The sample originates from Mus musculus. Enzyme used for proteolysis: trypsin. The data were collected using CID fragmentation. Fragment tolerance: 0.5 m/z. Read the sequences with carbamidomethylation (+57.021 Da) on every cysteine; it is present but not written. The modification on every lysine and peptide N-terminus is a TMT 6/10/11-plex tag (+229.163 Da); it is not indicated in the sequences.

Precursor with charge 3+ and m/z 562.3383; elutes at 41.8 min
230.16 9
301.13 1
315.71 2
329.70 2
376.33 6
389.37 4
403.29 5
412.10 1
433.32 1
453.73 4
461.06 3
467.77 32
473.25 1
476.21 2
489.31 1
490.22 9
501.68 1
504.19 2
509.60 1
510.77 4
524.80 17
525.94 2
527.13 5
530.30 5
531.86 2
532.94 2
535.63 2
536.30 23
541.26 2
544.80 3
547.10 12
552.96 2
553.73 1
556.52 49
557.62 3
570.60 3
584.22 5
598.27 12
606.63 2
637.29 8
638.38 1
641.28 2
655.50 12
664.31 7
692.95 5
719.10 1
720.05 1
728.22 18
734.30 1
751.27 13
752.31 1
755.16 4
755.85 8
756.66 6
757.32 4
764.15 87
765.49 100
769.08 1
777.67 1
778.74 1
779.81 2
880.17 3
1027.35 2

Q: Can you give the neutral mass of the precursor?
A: 1683.993 Da, i.e. (m/z − 1.00728) × 3.

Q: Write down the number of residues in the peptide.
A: Number of residues: 8.

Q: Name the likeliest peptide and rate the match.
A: {"AKFENFNK": "confident"}

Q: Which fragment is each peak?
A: p-H2O^3+ (556.52), b4^2+ (467.77), b5^2+ (524.80), y4 (751.27), b7^2+ (655.50), b6^2+ (598.27), y2 (490.22), y3 (637.29), y7^2+ (692.95), b3^2+ (403.29), b2-NH3 (641.28), b2^2+ (329.70), y4 iso1 (752.31), y3 iso1 (638.38)

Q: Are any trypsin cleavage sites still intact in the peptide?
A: It contains 1, located after K2.

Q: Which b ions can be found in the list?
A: b2, b3, b4, b5, b6 and b7.

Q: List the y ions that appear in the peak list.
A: y2, y3, y4 and y7.

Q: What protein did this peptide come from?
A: Neurofascin (Nfasc, Q810U3), residues 292 to 299.